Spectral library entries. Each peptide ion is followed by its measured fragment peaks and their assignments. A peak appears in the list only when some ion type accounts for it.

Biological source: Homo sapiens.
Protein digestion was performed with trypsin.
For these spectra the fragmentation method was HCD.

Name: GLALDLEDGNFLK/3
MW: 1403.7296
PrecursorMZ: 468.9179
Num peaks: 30
102.055 63 imm(E)
120.081 52 imm(F)
129.102 41 y(1)-H2O
130.086 32 y(1)-NH3
143.118 100 a(2)
147.113 70 y(1)
157.133 37 internal-LA-CO
171.113 40 b(2)
185.129 33 internal-LA
201.123 42 internal-LD-CO
215.139 18 internal-LE-CO
229.119 31 internal-LD
242.150 42 b(3)
243.133 5 internal-LE
260.197 29 y(2)
287.097 16 internal-DGN
300.155 35 internal-ALD
319.140 9 internal-GNF
327.239 4 a(4)
355.233 6 b(4)
407.263 14 y(3)
434.166 6 internal-DGNF
452.250 14 b(5)-H2O
578.331 44 y(5)
583.341 4 b(6)
693.354 81 y(6)
804.383 18 y(7)-H2O
822.401 18 y(7)
935.477 6 y(8)
1032.506 7 y(9)-H2O
Conf.: firm, 99%

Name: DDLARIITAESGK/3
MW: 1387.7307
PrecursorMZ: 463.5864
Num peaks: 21
102.055 10 imm(E)
129.103 44 y(1)-H2O
130.087 33 y(1)-NH3
147.113 47 y(1)
173.093 6 internal-TA
187.109 6 y(2)-NH3
187.145 6 internal-IT-CO
203.066 39 a(2)
204.135 25 y(2)
215.140 10 internal-IT
231.062 37 b(2)
286.141 11 b(5)++
291.167 69 y(3)
420.208 20 y(4)
491.249 35 y(5)
523.306 94 y(10)++
571.279 36 b(5)
579.846 100 y(11)++
592.295 59 y(6)
666.360 6 b(6)-H2O
684.376 38 b(6)
Conf.: firm, 99%

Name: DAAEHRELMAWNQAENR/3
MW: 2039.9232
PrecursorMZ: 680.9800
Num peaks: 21
110.072 6 imm(H)
159.092 25 imm(W)
175.119 8 y(1)
203.084 10 internal-MA
215.140 69 internal-EL-CO
225.123 7 internal-EL-H2O
226.083 9 internal-EN-H2O
243.133 42 internal-EL
244.093 36 internal-EN
258.124 7 internal-AW
289.161 29 y(2)
356.164 65 internal-ELM-H2O
357.172 10 y(6)-H2O++
374.175 9 internal-ELM
489.241 37 y(4)
617.297 22 y(5)
714.319 10 y(6)-NH3
731.341 100 y(6)
917.421 92 y(7)
988.456 67 y(8)
1119.504 28 y(9)
Conf.: firm, 99%